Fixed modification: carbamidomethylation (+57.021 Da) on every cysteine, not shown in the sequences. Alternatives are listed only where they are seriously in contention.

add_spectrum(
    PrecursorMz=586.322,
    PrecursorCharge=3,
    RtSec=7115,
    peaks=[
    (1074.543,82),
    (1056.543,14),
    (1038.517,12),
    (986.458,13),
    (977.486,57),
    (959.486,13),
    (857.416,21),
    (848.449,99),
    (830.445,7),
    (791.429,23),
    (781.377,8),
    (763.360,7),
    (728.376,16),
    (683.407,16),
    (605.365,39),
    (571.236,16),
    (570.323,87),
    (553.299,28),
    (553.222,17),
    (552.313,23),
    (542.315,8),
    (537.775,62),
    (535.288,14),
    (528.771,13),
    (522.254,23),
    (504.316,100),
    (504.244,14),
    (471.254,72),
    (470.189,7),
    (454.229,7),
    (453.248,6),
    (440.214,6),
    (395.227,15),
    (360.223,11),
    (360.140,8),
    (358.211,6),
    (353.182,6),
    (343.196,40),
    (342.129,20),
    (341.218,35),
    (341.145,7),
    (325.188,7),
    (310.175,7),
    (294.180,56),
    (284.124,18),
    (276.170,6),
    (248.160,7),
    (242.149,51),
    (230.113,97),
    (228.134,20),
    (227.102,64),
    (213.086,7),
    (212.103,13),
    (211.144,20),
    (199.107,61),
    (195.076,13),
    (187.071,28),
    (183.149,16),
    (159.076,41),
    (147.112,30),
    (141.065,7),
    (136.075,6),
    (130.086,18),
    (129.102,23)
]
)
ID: TQIQVLPEGGETPIFK
Est. probability: 99%
Competing matches: none in contention
Molecular formula: C80H129N19O25 | Monoisotopic mass: 1755.9407 Da | Explained intensity: 84% | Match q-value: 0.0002 | Neutral mass: 1755.944 Da | Peptide ends: one end was not made by the enzyme | Residues the ladder does not order: T1-Q2, G10-E11, P13-I14
Peak labels: {"y1": 147.112, "y2": 294.180, "y4": 504.316, "y5": 605.365, "y7": 791.429, "y8": 848.449, "y9": 977.486, "y10": 1074.543, "y10^2": 537.775, "b2": 230.113, "b3": 343.196, "b4": 471.254, "b5": 570.323, "b6": 683.407, "y1-H2O": 129.102, "y1-NH3": 130.086, "y2-H2O": 276.170, "y8-H2O": 830.445, "y9-H2O": 959.486, "y10-H2O^2": 528.771, "b2-H2O": 212.103, "b2-NH3": 213.086, "b3-H2O": 325.188, "b4-H2O": 453.248, "b4-NH3": 454.229, "b5-H2O": 552.313, "b5-NH3": 553.299, "int EG-CO": 159.076, "int LP-CO": 183.149, "int EG": 187.071, "int TP": 199.107, "int LP": 211.144, "int PE": 227.102, "int QV": 228.134, "int QI": 242.149, "int PEG": 284.124, "int PEGG": 341.145, "int IQV": 341.218, "int PIF": 358.211, "int PEGGE": 470.189, "int PEGGET": 571.236}

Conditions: The sample analysed here came from Mus musculus. Sample details: strain: Pkd1 flox/flox; Pax8rtTA; TetOCre; material: primary kidney cell culture; extract: anti-Anks3 immunoprecipitate, 75 kDa gel band. The protein sample was treated with trypsin for digestion. Run on Q Exactive Plus.